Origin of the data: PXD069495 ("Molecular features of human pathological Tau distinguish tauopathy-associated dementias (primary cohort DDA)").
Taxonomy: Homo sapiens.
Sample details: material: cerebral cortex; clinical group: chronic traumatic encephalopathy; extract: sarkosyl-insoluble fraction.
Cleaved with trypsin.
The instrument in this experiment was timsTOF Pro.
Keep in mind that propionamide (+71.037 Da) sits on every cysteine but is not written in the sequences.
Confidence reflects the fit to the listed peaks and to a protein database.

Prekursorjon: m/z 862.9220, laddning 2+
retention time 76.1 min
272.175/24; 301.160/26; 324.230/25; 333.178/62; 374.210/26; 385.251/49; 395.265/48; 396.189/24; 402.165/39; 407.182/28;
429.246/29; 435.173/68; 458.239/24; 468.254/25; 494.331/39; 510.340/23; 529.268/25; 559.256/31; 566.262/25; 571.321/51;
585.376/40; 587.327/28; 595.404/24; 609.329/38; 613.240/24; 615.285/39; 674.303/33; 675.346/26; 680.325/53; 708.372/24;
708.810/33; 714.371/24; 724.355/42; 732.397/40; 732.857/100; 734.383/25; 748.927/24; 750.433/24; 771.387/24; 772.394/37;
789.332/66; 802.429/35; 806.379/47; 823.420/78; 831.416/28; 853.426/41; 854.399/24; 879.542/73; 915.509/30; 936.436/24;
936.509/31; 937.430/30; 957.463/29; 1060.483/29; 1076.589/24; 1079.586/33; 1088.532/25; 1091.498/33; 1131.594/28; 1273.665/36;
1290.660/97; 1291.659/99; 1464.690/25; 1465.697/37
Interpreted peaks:
y3	333.178
a3	407.182
b3	435.173
y5	609.329
y6	724.355
y12²⁺	732.857
b6	789.332
y13²⁺	806.379
y7	823.420
parent-NH3²⁺	854.399
y8	936.509
y11	1290.660
y11+i	1291.659
y12	1464.690
y12+i	1465.697
Candidate peptides: {"LM[Oxidation]CPQEIVDYIADK": "confident, 99%"}
Modifications: oxidation on M2
Monoisotopic mass: 1723.8161 Da
Mass error: +7.7 ppm
Intensity explained: 35%
Cleavages seen: 8 of 13
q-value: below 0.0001
Taxon: Homo sapiens
Precursor neutral mass: 1723.829 Da
Stretches of unproven order: P4-E6, Y10-I11, A12-K14